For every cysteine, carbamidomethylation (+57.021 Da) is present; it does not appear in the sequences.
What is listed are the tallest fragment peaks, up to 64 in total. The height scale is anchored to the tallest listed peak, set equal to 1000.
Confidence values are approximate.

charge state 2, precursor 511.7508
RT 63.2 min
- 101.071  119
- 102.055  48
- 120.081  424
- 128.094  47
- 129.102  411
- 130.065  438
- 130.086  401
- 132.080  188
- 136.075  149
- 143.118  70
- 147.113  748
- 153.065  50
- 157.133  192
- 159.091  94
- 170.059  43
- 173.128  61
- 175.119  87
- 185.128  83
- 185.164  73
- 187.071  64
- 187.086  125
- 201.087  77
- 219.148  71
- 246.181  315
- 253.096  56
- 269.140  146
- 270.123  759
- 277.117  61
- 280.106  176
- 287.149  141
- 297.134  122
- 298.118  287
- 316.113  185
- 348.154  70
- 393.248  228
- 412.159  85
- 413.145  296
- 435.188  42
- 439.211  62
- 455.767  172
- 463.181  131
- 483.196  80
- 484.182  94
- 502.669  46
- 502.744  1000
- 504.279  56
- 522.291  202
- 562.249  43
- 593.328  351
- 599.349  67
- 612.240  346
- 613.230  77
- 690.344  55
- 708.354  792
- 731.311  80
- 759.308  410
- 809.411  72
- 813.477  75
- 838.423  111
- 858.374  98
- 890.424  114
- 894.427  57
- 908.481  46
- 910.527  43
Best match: QWDAEFVK (very strong, 99%)
PTMs: none | Molecular formula: C48H67N11O14 | Error: +0.1 ppm | Intensity explained: 68% | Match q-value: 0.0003 | Source protein: SKP1 component dimerisation domain-containing protein (AXG93_4874s1110, A0A176WES8) | Position in protein: 273-280
Peak identities: {"a1": 101.07, "imm(E)": 102.06, "imm(F)": 120.08, "y1-H2O": 129.10, "y1-NH3": 130.09, "y1": 147.11, "imm(W)": 159.09, "internal DA": 187.07, "internal AE": 201.09, "y2": 246.18, "internal EF": 277.12, "a2": 287.15, "b2-H2O": 297.13, "b2-NH3": 298.12, "internal DAE": 316.11, "internal AEF": 348.15, "y3": 393.25, "b3-H2O": 412.16, "b3-NH3": 413.15, "y7-NH3++": 439.21, "internal DAEF": 463.18, "b4-H2O": 483.20, "b4-NH3": 484.18, "parent-H2O++": 502.74, "y4-H2O": 504.28, "y4": 522.29, "y5": 593.33, "b5-H2O": 612.24, "b5-NH3": 613.23, "y6-H2O": 690.34, "y6": 708.35, "b6-H2O": 759.31, "b7-H2O": 858.37, "y7": 894.43}

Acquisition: Species sampled: Marchantia polymorpha. Recorded for this sample: run type: fraction series; material: thallus with rhizoids; pooled conditions: Tak-1, Tak-2, Mpfer-1, Mpmri-1; extract: strong cation exchange fractionation; fraction: SCX fraction 7. The protein sample was treated with trypsin for digestion. Data were collected with HCD fragmentation on Q Exactive Plus.